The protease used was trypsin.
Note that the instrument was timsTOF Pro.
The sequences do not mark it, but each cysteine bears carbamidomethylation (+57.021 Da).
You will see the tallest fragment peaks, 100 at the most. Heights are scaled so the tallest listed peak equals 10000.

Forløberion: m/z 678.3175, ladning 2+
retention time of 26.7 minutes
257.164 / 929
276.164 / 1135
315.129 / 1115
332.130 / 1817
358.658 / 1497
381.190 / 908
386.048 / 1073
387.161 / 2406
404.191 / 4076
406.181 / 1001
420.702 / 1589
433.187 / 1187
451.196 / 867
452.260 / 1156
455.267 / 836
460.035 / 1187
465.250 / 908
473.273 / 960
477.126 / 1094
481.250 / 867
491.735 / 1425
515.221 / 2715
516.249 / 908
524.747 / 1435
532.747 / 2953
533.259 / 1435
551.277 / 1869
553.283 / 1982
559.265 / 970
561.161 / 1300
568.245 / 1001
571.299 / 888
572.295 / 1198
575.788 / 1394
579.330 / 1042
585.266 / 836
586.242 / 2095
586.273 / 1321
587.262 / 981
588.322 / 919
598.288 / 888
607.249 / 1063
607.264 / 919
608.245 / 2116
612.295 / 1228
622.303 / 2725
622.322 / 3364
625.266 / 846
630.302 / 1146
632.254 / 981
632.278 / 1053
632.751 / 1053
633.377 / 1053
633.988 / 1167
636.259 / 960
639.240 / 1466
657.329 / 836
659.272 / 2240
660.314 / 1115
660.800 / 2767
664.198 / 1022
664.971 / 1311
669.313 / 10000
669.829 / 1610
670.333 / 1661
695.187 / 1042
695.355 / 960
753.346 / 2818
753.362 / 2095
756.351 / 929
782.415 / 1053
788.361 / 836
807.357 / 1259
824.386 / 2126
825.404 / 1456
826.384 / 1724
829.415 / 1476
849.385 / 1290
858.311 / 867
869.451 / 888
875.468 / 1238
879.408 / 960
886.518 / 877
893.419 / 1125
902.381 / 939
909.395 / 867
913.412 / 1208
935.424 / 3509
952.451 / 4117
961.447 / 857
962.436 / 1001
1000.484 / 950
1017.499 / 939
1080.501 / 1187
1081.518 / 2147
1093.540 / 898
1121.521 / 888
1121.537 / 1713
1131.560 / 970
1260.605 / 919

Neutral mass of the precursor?
With 1.00728 as the proton mass, (m/z − 1.00728) × 2 = 1354.620 Da.

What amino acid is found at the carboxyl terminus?
That is lysine (K).

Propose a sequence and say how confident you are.
QFQQAMAEFQK - very high

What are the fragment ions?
{"y4+": 551.28, "y5+ +A": 622.32, "y6+ +M": 753.36, "y7+ +A": 824.39, "y8+ +Q": 952.45, "y9+ +Q": 1080.50, "b3+ +QFQ": 404.19, "y7-NH3+": 807.36, "y8-NH3+": 935.42, "b3-NH3+": 387.16, "b4-NH3+": 515.22, "b5-NH3+": 586.27, "parent-H2O++": 669.31}

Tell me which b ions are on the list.
b3.

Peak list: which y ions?
y4, y5, y6, y7, y8 and y9.

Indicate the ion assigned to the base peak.
mz=669.313; ion=parent-H2O++; description=the whole peptide after loss of water

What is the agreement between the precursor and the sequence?
m/z (calc) = 678.3243; error = -10.0 ppm.